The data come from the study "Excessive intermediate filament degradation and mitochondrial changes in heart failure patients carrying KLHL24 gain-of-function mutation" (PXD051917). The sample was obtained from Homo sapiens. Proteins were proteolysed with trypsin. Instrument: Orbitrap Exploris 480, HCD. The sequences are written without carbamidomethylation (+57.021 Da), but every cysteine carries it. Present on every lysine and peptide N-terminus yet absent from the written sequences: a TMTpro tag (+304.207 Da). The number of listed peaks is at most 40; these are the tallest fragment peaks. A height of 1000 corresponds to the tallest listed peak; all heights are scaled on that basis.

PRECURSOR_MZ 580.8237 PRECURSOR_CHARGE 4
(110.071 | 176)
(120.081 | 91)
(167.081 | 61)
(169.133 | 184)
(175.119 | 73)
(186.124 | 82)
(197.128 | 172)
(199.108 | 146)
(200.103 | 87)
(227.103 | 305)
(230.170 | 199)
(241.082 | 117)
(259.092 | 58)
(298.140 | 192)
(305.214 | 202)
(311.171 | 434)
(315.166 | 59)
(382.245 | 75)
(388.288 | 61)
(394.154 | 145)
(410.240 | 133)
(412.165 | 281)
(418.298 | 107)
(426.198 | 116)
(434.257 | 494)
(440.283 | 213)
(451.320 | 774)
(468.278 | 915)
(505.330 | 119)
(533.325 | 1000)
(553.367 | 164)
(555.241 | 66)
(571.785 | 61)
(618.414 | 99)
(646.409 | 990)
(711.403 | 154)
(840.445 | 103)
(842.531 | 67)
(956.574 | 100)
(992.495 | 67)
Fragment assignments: y1 (451.320) | y3 (711.403) | y4 (840.445) | b1 (434.257) | b2 (533.325) | b3 (646.409) | b5 (842.531) | b6 (956.574) | a2 (505.330) | a3 (618.414) | internal PV-28 (169.133) | internal PV (197.128) | internal PE-28 (199.108) | internal AQ (200.103) | internal PE (227.103) | internal EE-18 (241.082) | internal EE (259.092) | internal PEA (298.140) | internal PVN (311.171) | internal PVNV (410.240) | internal PEAQ (426.198) | internal PEAQE (555.241) | cleaved tag (305.214)
Peptide call: EVIPVNVPEAQEEMK [99%]
Elemental formula: C90[13C]14H172N20[15N]4O32S
Calculated monoisotopic mass: 2319.2641 Da
Share of listed intensity explained: 68%
Bond coverage: 8 of 14
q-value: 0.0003
Protein: Bifunctional glutamate/proline--tRNA ligase (EPRS1, P07814)
Location: 514-528
Protein's organism: Homo sapiens
Neutral mass: 2319.266 Da
Order not fixed by the main ion series: P4-V5, V7-Q11, E13-M14